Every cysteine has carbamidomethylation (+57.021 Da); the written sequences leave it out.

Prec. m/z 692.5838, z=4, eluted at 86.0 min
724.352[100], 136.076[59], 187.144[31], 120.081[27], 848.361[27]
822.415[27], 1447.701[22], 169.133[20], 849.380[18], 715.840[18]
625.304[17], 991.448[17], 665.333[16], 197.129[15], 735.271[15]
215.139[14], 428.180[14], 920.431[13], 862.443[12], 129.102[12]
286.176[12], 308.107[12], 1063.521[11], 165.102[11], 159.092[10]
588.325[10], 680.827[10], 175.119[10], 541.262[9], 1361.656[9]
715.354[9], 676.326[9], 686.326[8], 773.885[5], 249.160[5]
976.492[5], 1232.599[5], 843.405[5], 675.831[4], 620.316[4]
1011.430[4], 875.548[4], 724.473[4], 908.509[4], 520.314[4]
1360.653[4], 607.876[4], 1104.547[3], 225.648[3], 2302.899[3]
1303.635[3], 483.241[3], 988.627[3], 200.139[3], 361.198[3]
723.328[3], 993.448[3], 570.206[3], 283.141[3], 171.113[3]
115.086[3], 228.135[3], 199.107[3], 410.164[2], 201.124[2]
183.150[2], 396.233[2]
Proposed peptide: FCPDSQIYIPVPTWSNHHNIWR
Posterior probability: 0.99
Competing matches: -
Modified residues: only the fixed ones
Theoretical neutral mass: 2766.3125 Da
Matched intensity: 65%
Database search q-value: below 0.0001
Taxon: Solanum lycopersicum
Precursor neutral mass: 2766.306 Da
Interpreted peaks: y11++ (724.35), Y immonium (136.08), F immonium (120.08), b7 (848.36), y13++ (822.42), y11 (1447.70), internal PV-CO (169.13), y11-NH3++ (715.84), y9++ (625.30), internal PV (197.13), b6 (735.27), internal PDSQ (428.18), y6 (862.44), b2 (308.11), y8 (1063.52), W immonium (159.09), y4 (588.33), y1 (175.12), internal PDSQI (541.26), y11-H2O++ (715.35), y12++ (773.89), y7 (976.49), y10++ (675.83), b8 (1011.43), y11+++ (483.24), internal NI-CO (200.14), y2 (361.20), internal PT-CO (171.11), internal NI (228.14), internal PT (199.11)

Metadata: Origin (species): Solanum lycopersicum. Recorded for this sample: strain: Micro-Tom; material: stamens from 10 mm floral buds. Protease: trypsin. The instrument used was Q Exactive.